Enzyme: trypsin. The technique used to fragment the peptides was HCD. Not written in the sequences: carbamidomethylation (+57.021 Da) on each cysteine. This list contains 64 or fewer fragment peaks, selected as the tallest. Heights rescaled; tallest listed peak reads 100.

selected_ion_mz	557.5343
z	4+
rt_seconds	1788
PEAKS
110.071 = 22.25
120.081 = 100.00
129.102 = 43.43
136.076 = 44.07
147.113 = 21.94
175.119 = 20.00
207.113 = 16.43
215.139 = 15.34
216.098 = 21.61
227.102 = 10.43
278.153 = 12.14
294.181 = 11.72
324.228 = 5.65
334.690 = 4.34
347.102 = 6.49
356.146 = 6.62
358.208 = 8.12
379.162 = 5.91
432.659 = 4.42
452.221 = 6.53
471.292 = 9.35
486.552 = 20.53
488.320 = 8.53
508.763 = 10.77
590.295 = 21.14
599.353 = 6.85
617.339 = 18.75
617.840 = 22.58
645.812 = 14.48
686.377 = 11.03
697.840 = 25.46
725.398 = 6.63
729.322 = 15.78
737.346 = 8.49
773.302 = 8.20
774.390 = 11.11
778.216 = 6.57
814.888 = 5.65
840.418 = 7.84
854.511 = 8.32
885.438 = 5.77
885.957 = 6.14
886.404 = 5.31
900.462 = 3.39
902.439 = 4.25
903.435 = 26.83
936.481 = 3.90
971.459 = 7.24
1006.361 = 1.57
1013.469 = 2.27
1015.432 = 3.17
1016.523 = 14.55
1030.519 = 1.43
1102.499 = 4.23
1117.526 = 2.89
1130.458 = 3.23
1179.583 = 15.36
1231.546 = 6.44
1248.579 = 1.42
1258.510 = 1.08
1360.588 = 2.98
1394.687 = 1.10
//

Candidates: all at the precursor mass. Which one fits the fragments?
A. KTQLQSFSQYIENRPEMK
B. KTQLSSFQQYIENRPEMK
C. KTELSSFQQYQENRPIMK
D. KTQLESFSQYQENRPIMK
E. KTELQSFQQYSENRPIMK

KTQLQSFSQYIENRPEMK (A). Count the b and y ions that match: 15 for A, 11 for B, 2 for C, 4 for D and 2 for E.

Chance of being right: 99%
Matched peaks: {"120.081": "Imm-F", "129.102": "y1-H2O", "136.076": "Imm-Y", "147.113": "y1", "216.098": "internal QS", "227.102": "internal PE", "278.153": "y2", "334.690": "b6-H2O^2", "358.208": "b3", "379.162": "internal SQY", "452.221": "y7^2", "471.292": "b4", "508.763": "y8^2", "590.295": "y9^2", "599.353": "b5", "645.812": "y10-NH3^2", "686.377": "b6", "697.840": "y11^2", "774.390": "y6", "814.888": "y13^2", "886.404": "y7-NH3", "903.435": "y7", "1016.523": "y8", "1179.583": "y9"}